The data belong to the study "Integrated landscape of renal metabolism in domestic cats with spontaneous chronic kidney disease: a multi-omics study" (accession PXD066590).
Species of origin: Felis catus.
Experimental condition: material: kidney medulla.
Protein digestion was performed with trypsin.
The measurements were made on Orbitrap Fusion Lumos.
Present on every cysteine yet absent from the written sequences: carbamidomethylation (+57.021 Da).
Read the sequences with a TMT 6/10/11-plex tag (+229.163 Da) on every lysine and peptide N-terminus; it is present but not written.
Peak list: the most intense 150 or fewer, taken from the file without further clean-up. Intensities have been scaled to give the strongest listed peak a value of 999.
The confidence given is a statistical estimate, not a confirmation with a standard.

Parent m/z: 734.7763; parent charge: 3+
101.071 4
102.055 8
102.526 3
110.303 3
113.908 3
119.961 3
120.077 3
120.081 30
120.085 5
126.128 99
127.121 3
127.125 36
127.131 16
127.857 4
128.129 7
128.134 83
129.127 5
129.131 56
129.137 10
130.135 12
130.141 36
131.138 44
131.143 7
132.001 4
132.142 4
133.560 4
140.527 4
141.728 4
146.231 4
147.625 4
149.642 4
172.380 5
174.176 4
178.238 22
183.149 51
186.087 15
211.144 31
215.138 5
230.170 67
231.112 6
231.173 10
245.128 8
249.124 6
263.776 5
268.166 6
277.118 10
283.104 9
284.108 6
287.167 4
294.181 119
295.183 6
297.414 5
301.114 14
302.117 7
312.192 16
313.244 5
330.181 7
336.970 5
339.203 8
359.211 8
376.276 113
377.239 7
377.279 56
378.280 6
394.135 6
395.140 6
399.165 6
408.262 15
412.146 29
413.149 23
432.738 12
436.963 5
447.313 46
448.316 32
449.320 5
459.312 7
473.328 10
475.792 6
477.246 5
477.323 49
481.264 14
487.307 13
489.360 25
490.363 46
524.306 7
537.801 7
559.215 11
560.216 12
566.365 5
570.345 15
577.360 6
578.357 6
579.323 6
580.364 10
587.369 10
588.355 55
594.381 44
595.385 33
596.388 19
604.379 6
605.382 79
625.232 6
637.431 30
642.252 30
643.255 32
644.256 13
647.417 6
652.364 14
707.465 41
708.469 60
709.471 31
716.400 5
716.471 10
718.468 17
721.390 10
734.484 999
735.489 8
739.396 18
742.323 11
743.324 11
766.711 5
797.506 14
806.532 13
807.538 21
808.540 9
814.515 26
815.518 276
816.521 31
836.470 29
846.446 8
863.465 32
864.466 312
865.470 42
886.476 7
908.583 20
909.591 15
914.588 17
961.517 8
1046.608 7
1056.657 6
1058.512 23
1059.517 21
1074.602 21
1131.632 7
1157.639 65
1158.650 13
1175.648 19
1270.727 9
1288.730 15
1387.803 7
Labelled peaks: y1+ 376.276, y2+ 477.323, y3+ 605.382, y4+ 718.468, y5+ 815.518, y5++ 408.262, y6+ 914.588, b3+ 487.307, b4+ 588.355, b6+ 864.466, b7+ 961.517, b8+ 1074.602, b9+ 1175.648, b10+ 1288.730, b11+ 1387.803, y3-H2O+ 587.369, y5-H2O+ 797.506, b4-H2O+ 570.345, b9-H2O+ 1157.639, b10-H2O+ 1270.727, a3+ 459.312, a6+ 836.470, a8+ 1046.608, int(PL-CO) 183.149, int(PL) 211.144, int(LT) 215.138, int(TF-H2O) 231.112, int(TF) 249.124, int(FE) 277.118, int(PLT-H2O) 294.181, int(PLT) 312.192, int(PIQ) 339.203, immonium Q 101.071, immonium E 102.055, immonium F 120.081, intact tag 230.170, tag reporter 126.128, tag reporter 127.121, tag reporter 127.125, tag reporter 127.131, tag reporter 128.129, tag reporter 128.134, tag reporter 129.127, tag reporter 129.131, tag reporter 129.137, tag reporter 130.135, tag reporter 130.141, tag reporter 131.138, tag reporter 131.143, tag reporter isotope 132.142, intact tag isotope 231.173, int(PLT-H2O) isotope 295.183, y1+ isotope 377.279, y1+ 2nd isotope 378.280, y5+ isotope 816.521, b6+ isotope 865.470, b9-H2O+ isotope 1158.650
What it could be:
  GSLTFEPLTLVPIQTK (99%)
Formula: C97[13C]8H174N20[15N]2O28
Precursor error: -0.3 ppm
Source protein: X-prolyl aminopeptidase 1 (XPNPEP1, A0ABI7W044)
Protein positions: 603-618
Species: Felis catus